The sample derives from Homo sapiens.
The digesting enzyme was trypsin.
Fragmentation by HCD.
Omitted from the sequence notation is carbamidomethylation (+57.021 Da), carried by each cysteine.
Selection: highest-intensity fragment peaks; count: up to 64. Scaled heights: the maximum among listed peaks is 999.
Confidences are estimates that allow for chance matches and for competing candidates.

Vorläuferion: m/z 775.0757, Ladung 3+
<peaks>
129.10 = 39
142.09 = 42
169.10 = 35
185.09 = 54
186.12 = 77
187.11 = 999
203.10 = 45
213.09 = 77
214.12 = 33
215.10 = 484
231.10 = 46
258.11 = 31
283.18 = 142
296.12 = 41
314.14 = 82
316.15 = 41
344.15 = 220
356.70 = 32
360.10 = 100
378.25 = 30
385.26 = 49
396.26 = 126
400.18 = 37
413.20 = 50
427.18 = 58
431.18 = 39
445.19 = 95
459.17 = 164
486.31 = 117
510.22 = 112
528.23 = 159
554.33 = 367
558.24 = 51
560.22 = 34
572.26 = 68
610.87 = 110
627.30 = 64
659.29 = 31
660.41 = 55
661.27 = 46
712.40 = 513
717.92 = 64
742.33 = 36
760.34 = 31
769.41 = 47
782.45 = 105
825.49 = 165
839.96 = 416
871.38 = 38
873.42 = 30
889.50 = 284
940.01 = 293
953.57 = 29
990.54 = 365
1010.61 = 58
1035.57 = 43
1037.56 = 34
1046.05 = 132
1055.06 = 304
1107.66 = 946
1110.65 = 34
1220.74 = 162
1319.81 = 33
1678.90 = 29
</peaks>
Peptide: N(deam)VETTVDEDVLPGKLPETPLR - 99%
Theoretical neutral mass: 2322.1955 Da
Mass error: +4.2 ppm
Explained intensity: 88%
Protein's organism: Homo sapiens
Measured neutral mass: 2322.205 Da
Order not shown by the fragments: N1-V2, P16-E17, P19-R21
Fragment assignments: 185.09 (int(TT-H2O)), 186.12 (int(GK)), 187.11 (a2), 203.10 (int(TT)), 213.09 (int(ET-H2O)), 215.10 (b2), 231.10 (int(ET)), 283.18 (int(PGK)), 316.15 (a3), 344.15 (b3), 356.70 (y6 2+), 360.10 (int(DED)), 385.26 (y3), 396.26 (int(LPGK)), 427.18 (b4-H2O), 445.19 (b4), 459.17 (int(VDED)), 486.31 (y4), 528.23 (b5-H2O), 554.33 (y10 2+), 610.87 (y11 2+), 627.30 (b6-H2O), 660.41 (y12 2+), 712.40 (y6), 717.92 (y13 2+), 742.33 (b7-H2O), 760.34 (b7), 782.45 (y14 2+), 825.49 (y7), 839.96 (y15 2+), 889.50 (y16 2+), 940.01 (y17 2+), 953.57 (y8), 990.54 (y18 2+), 1010.61 (y9), 1046.05 (y19-H2O 2+), 1055.06 (y19 2+), 1107.66 (y10), 1220.74 (y11), 1319.81 (y12), 1678.90 (y15)